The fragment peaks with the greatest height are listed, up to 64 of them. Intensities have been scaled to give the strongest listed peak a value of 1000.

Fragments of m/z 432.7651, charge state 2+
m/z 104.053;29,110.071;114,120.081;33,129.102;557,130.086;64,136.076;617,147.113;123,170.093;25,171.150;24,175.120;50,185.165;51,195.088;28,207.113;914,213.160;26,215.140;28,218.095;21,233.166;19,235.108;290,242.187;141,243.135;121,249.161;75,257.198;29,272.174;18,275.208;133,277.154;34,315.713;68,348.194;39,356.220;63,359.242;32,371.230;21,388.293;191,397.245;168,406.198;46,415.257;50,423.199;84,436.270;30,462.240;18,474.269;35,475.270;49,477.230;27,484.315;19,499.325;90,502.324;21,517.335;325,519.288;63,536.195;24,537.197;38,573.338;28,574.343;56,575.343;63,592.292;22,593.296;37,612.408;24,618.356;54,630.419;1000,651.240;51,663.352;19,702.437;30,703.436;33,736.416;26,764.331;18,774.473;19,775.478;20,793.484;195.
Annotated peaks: 147.113 [y1], 275.208 [y2], 388.293 [y3], 517.335 [y4], 630.419 [y5], 315.713 [y5 2+], 793.484 [y6], 397.245 [y6 2+], 235.108 [b2], 348.194 [b3], 477.230 [b4], 129.102 [y1-H2O], 130.086 [y1-NH3], 257.198 [y2-H2O], 499.325 [y4-H2O], 612.408 [y5-H2O], 775.478 [y6-H2O], 207.113 [a2], 215.140 [internal LE-CO], 242.187 [internal LK], 243.135 [internal LE], 249.161 [internal YL-CO], 277.154 [internal YL], 356.220 [internal LEL], 371.230 [internal ELK], 406.198 [internal YLE], 484.315 [internal LELK], 136.076 [imm Y]
Possible peptides: {"AYLELKK": "near certain"}
PTMs: none
Calculated mass: 863.5117 Da
Explained intensity: 80%
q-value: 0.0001
Protein match: Putative methylthioribose-1-phosphate isomerase (aIF-2B I, Q6LWT8)
Probably co-isolated: HGIDPAKVDAIR (3+, m/z 431.24): 175.120 [y1], 195.088 [b2], 359.242 [y3], 423.199 [b4], 474.269 [y4], 573.338 [y5]

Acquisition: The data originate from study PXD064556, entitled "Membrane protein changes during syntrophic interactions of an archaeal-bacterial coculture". Species listed for the study: Nitratidesulfovibrio vulgaris str. Hildenborough and Methanococcus maripaludis S2. Experimental condition: treatment: monoculture; material: whole cells; medium: CCMA medium, anaerobic, 37 °C; time: stationary phase. Enzymatic digestion was performed using trypsin. Tandem mass spectra were obtained on Orbitrap Exploris 480 by means of HCD fragmentation.